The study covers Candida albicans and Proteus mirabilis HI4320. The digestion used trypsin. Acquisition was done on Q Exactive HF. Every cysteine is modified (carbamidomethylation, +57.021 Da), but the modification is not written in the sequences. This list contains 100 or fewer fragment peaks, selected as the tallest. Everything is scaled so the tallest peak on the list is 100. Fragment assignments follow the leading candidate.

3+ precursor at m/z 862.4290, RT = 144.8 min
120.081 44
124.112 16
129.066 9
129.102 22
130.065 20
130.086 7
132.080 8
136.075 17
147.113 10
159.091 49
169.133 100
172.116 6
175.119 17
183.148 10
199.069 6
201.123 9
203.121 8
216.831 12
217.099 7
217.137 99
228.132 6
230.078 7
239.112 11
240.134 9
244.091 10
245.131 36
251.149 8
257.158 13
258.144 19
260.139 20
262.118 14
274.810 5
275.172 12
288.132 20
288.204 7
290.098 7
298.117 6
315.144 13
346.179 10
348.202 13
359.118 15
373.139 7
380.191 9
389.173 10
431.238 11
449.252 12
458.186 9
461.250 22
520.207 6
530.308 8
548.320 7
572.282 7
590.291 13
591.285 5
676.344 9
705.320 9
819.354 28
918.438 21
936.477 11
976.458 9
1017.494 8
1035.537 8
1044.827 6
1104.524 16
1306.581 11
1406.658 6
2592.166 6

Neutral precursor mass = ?
Result 2584.265 Da; calc: (m/z − 1.00728) × 3.

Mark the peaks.
ion	m/z
y1	147.113
y2	275.172
y3	461.250
y4	590.291
y5	705.320
y6	819.354
y7	918.438
y8	1017.494
y11	1306.581
b2	245.131
b3	346.179
y1-18	129.102
y1-17	130.086
y2-18	257.158
y2-17	258.144
y4-18	572.282
a2	217.137
int(SSD)	290.098
int(PIH)	348.202
int(NDE)	359.118
int(TPIH)	449.252
int(VNDE)	458.186
int(PIHTV)	548.320
imm(W)	159.091

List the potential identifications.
{"IMTWTPIHTVVSSDVVNDEWQK": "near certain, 98%"}

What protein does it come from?
Lipoprotein (PMIP18, B1VJ51, Proteus mirabilis), residues 37 to 58.

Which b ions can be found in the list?
b2 and b3.